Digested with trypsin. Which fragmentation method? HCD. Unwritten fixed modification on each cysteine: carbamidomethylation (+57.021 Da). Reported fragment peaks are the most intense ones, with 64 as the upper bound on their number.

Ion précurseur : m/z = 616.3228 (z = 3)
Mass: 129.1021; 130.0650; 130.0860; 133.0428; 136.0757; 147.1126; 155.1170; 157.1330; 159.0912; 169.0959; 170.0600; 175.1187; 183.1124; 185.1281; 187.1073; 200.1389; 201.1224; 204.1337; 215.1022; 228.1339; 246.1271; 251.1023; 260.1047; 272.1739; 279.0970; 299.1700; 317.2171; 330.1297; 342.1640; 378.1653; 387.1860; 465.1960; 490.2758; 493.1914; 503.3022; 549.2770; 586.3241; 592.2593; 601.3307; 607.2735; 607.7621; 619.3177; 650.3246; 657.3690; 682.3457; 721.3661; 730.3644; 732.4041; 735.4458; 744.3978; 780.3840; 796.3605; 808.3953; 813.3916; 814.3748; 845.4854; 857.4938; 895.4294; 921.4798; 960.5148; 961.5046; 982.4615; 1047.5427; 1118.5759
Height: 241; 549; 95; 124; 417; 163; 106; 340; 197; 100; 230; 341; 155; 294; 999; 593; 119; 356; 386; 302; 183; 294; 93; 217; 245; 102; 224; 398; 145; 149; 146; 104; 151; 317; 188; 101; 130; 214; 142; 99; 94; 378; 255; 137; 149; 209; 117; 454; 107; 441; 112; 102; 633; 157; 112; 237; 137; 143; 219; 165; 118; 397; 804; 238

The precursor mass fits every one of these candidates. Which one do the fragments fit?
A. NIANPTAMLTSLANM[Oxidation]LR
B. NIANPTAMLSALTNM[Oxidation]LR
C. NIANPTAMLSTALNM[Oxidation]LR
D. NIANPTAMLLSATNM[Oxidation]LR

D, namely NIANPTAMLLSATNM[Oxidation]LR.

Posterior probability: 99%
Annotated peaks: y(7) 808.3953, a(2) 200.1389, y(7)-CH4SO 744.3978, y(1) 175.1187, b(2) 228.1339, y(5) 650.3246, y(8) 921.4798, y(6) 721.3661, b(8) 813.3916, b(7) 682.3457, y(6)-CH4SO 657.3690, b(3) 299.1700, b(8)-NH3 796.3605, y(4) 549.2770
Probable second peptide in the scan: DVDYVCISDNYWLGK, charge 3, m/z 616.28; its peaks: y(1) 147.1126, y(2) 204.1337, b(2) 215.1022, y(3) 317.2171, b(3) 330.1297, b(4) 493.1914, b(5) 592.2593, y(7) 895.4294, y(8) 982.4615